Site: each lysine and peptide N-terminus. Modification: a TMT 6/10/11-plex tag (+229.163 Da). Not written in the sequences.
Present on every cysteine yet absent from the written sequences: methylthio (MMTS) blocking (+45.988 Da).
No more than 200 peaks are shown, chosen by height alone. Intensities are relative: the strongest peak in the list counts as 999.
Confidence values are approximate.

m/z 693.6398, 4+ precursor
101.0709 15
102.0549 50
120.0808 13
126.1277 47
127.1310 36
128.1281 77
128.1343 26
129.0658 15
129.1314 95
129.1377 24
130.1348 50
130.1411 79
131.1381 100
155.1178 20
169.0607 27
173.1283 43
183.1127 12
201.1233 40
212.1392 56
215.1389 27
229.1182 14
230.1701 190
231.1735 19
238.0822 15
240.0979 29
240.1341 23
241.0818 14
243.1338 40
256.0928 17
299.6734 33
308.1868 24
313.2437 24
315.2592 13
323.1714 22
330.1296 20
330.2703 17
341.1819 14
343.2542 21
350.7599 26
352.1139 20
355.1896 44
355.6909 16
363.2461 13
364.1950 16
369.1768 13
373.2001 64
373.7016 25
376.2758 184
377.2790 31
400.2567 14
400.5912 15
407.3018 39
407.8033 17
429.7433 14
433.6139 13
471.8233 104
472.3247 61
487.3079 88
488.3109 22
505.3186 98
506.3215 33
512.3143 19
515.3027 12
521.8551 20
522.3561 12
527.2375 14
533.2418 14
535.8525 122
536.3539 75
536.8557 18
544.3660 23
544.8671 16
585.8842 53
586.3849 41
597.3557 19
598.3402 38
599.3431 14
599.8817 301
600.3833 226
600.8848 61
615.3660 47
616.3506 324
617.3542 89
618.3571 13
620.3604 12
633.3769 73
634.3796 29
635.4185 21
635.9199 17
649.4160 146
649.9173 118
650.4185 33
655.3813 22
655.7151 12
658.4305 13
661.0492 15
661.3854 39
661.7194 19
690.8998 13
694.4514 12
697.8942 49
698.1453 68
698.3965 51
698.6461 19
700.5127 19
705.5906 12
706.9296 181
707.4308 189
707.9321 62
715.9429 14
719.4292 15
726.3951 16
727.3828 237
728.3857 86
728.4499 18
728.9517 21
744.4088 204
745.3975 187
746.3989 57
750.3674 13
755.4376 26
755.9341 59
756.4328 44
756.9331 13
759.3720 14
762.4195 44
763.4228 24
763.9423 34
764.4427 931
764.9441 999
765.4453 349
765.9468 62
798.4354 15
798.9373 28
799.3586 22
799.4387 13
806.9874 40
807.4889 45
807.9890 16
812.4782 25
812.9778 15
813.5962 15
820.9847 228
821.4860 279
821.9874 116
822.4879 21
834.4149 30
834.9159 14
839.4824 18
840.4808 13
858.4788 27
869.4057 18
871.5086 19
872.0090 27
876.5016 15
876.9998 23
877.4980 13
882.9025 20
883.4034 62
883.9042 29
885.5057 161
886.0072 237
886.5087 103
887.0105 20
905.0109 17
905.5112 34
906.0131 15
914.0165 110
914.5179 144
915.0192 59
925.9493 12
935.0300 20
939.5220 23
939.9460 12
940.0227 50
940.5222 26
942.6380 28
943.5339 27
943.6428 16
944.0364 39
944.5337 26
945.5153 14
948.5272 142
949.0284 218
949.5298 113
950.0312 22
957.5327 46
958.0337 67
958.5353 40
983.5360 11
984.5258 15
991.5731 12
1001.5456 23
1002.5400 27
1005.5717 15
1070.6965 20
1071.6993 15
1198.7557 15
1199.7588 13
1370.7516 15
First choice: none found
Observed mass: 2770.530 Da

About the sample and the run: organism=Mus musculus. Sample conditions: strain: C57BL/6J; material: quadriceps muscle; extract: TiO2 phosphopeptide enrichment (acetyl-lysine flow-through); sex: male; mixed groups: young, aged, aged + Corylin, pooled reference. The peptides come from proteins digested with trypsin. The instrument was Orbitrap Fusion Lumos.